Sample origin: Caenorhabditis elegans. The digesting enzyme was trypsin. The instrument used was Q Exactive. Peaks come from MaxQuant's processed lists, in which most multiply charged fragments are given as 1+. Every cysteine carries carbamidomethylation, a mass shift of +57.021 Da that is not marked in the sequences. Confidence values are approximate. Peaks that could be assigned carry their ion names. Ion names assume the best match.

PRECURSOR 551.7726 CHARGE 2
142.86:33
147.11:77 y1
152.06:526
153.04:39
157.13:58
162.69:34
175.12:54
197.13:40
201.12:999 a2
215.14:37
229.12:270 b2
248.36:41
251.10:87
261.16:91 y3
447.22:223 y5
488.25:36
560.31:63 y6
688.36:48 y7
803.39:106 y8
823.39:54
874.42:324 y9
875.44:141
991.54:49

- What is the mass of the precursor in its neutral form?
  Multiplying (m/z − 1.00728) by 2 gives a neutral mass of 1101.531 Da.

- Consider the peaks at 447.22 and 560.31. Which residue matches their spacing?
  The gap amounts to 113.09; the matching residue is leucine or isoleucine (L/I) at residue mass 113.08.

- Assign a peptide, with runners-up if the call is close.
  DIADQLGEGGK
Certainty: 0.99
Next best: none in contention

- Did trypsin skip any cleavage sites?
  Count: 0.

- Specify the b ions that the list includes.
  b2.